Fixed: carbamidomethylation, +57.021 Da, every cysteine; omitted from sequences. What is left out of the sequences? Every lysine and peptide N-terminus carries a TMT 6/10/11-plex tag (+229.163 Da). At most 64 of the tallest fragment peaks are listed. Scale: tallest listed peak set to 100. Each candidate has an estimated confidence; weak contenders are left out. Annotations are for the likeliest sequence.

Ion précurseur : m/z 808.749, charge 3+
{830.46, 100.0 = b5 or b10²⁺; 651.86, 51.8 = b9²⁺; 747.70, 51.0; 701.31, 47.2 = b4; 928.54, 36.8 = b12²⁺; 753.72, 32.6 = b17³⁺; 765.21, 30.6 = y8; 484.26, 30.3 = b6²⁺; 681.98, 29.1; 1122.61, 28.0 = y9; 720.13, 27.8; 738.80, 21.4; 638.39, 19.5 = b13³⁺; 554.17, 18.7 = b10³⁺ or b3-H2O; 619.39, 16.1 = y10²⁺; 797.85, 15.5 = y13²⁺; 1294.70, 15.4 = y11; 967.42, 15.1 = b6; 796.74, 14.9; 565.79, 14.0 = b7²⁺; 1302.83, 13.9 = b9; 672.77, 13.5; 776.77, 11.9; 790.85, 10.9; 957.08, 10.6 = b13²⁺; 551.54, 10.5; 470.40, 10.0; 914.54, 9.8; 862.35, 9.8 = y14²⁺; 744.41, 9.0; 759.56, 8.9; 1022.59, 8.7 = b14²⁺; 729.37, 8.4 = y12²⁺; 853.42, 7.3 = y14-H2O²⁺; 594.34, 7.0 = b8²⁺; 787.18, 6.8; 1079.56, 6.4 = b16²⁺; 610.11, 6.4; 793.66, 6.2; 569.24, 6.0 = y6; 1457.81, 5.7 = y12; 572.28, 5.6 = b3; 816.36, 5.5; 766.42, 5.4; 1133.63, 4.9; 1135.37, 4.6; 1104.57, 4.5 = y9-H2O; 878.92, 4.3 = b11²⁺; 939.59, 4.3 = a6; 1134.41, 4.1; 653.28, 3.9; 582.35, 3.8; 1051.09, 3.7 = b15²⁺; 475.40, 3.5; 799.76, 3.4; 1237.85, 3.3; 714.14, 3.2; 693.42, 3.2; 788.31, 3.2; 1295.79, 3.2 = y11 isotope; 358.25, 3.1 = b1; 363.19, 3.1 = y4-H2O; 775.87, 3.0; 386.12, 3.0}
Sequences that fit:
#1 QTLEEHYGDKPVGMGGTF (confidence 99%)
PTMs: only the fixed ones | Calculated monoisotopic mass: 2423.2197 Da

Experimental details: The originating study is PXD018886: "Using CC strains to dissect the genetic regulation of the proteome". Organism of origin: Mus musculus. Recorded for this sample: material: liver; strain: Collaborative Cross inbred strains (mixed); mixed: 10 Collaborative Cross mice of both sexes plus pooled reference channel. The sample was digested using trypsin. These are CID spectra acquired on Orbitrap Fusion Lumos. Expect fragment mass errors of up to 0.5 m/z.